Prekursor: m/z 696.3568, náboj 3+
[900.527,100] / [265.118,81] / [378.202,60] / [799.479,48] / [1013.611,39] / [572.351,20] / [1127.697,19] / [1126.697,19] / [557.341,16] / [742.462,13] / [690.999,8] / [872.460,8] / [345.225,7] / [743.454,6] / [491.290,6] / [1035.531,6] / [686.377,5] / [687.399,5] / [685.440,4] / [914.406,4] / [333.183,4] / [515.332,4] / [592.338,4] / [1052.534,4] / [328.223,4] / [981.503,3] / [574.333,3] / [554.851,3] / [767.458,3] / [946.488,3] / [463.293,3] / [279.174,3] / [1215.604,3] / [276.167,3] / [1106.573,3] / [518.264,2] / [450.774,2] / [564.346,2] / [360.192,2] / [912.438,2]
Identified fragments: 276.167 y(2), 557.341 y(5), 279.174 y(5)^2+, 686.377 y(6), 872.460 y(7), 1035.531 y(8), 518.264 y(8)^2+, 1106.573 y(9), 981.503 b(11), 1052.534 b(12), 1215.604 b(13)
Sequence: IGADPLGGSNVAYWEPIATR (strong)
Molecular formula: C94H143N25O29
Calculated monoisotopic mass: 2086.0484 Da
Matched intensity: 10%
Bonds covered: 6 of 19
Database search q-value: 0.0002
Protein: Phosphoglucomutase (pgm, Q1D2S8)
Protein positions: 229-248
Organism: Myxococcus xanthus
Another precursor seems to contribute: TYLITGGLGGIGLR/2 at m/z 695.91, with 265.118 b(2), 345.225 y(3), 378.202 b(3), 491.290 b(4), 515.332 y(5), 572.351 y(6), 592.338 b(5), 685.440 y(7), 742.462 y(8), 799.479 y(9), 900.527 y(10), 1013.611 y(11), 1126.697 y(12)

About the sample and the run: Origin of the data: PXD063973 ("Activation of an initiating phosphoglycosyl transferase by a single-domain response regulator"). Sample origin: Myxococcus xanthus DK 1622. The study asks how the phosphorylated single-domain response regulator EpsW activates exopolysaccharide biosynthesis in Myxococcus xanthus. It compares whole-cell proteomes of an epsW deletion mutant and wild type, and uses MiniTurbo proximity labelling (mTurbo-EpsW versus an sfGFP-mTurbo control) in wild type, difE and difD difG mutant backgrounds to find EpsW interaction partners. The sample: strain: DK1622 background; material: cells. Digest: trypsin. Fragmentation: HCD; instrument: Orbitrap Exploris 480.